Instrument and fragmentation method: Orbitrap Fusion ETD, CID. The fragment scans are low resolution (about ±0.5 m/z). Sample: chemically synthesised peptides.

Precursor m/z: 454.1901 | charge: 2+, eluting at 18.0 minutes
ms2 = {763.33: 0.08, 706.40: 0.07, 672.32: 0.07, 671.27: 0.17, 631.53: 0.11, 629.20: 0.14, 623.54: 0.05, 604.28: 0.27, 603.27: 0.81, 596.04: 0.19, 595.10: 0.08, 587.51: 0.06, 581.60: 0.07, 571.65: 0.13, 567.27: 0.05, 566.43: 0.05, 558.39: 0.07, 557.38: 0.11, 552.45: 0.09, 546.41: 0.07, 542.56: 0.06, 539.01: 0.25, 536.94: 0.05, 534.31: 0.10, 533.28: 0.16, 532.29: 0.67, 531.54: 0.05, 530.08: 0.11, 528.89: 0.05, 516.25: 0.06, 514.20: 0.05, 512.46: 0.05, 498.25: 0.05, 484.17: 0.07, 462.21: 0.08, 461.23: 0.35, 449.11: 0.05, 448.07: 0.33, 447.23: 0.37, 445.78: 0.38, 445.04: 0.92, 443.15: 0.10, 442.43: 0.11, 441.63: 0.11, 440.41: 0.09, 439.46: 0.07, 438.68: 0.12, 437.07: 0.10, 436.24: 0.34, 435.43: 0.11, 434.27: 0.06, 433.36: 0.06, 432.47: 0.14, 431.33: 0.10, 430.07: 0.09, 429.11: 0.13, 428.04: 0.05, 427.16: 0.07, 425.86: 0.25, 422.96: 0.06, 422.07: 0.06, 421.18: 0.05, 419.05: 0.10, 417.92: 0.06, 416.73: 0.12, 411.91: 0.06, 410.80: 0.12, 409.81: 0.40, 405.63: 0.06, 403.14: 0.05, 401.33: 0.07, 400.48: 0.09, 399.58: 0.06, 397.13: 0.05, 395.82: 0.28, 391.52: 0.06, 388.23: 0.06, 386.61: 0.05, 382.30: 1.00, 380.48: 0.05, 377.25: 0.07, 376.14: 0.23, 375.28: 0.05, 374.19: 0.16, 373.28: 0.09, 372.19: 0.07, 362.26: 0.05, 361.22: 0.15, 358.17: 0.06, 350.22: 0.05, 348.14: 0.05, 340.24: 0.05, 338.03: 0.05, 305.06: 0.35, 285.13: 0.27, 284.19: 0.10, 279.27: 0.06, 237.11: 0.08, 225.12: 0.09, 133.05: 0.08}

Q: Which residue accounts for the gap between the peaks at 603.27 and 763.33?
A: It works out to 160.06, which fits cysteine (C) with carbamidomethylation (residue mass 160.03).

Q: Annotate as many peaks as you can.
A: 237.11 is y(2), 305.06 is b(3), 358.17 is b(4)-H2O, 374.19 is y(3), 375.28 is y(3) isotope, 376.14 is b(4), 377.25 is b(4) isotope, 382.30 is y(7)²⁺, 409.81 is b(8)²⁺, 429.11 is b(5)-H2O, 445.04 is p-H2O²⁺, 447.23 is b(5), 461.23 is y(4), 462.21 is y(4) isotope, 516.25 is b(6)-H2O, 532.29 is y(5), 533.28 is y(5) isotope, 603.27 is y(6), 604.28 is y(6) isotope, 671.27 is b(7), 672.32 is b(7) isotope, 763.33 is y(7)

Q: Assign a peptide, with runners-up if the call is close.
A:
  SGC(cam)AASHFA (0.99)

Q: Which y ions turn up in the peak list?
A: y2, y3, y4, y5, y6 and y7.

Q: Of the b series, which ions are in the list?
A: b3, b4, b5, b7 and b8.

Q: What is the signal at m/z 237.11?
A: That's y(2) at m/z 237.11, in other words the last 2 residues (FA), charge 1+.